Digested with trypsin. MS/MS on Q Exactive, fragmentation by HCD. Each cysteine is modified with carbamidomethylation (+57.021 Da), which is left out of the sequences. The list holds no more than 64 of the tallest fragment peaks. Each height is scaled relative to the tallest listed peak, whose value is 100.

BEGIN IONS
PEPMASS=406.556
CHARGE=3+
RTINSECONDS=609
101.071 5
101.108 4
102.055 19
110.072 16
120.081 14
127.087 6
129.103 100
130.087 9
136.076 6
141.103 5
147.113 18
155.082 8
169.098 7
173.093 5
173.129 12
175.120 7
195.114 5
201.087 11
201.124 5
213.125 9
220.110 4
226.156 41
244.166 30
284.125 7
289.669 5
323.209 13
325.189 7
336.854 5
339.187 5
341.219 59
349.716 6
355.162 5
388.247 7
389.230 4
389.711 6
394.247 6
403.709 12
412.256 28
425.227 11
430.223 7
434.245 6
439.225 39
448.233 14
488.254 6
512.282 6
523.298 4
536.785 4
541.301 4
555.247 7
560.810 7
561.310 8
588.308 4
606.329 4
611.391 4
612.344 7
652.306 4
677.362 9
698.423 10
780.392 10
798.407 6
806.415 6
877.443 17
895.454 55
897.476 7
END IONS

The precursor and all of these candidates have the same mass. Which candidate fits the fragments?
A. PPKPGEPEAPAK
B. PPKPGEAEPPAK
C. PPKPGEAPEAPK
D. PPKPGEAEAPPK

D, namely PPKPGEAEAPPK. A count of matched b and y ions gives 10 for A, 16 for B, 14 for C and 20 for D.

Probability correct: 99%
Peak assignments: 147.11 y1 | 244.17 y2 | 341.22 y3 | 412.26 y4 | 541.30 y5 | 612.34 y6 | 798.41 y8 | 895.45 y9 | 448.23 y9++ | 512.28 y10++ | 560.81 y11++ | 195.11 b2 | 323.21 b3 | 606.33 b6 | 677.36 b7 | 339.19 b7++ | 806.42 b8 | 403.71 b8++ | 877.44 b9 | 439.23 b9++ | 129.10 y1-H2O | 130.09 y1-NH3 | 226.16 y2-H2O | 394.25 y4-H2O | 523.30 y5-H2O | 780.39 y8-H2O | 588.31 b6-H2O | 430.22 b9-H2O++ | 127.09 int PG-CO | 141.10 int AP-CO | 155.08 int PG | 169.10 int AP | 173.09 int EA-CO | 201.09 int EA | 284.13 int PGE | 355.16 int PGEA | 555.25 int PGEAEA | 101.11 immonium K | 102.06 immonium E | 561.31 y11++ iso1